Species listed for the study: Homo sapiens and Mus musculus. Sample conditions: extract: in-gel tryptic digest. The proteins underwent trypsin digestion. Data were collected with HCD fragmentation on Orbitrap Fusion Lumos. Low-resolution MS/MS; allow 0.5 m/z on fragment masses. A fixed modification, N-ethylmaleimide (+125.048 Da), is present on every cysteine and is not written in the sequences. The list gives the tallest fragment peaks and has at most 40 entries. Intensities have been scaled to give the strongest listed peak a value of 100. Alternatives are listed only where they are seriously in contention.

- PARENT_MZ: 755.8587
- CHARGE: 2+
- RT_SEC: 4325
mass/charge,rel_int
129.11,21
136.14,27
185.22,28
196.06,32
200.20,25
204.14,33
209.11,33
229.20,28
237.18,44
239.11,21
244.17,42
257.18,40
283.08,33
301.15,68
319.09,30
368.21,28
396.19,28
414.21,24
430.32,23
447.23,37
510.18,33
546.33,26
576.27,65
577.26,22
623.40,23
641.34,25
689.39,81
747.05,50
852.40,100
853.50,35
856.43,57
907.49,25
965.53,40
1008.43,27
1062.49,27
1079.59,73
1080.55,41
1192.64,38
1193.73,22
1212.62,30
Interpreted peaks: 204.14 y2+; 447.23 y4+; 576.27 y5+; 689.39 y6+; 852.40 y7+; 965.53 y8+; 1079.59 y9+; 1192.64 y10+; 319.09 b2+; 546.33 b4+; 129.11 y1-H2O+; 1062.49 y9-NH3+; 301.15 b2-H2O+; 414.21 b3-H2O+; 641.34 b5-H2O+; 907.49 a7+; 747.05 precursor-H2O++; 136.14 imm(Y); 577.26 y5+ 13C; 853.50 y7+ 13C; 1080.55 y9+ 13C; 1193.73 y10+ 13C
Match: (ac)-EM(ox)LNLYIENEGK (moderate, 70%)
Precursor neutral mass: 1509.703 Da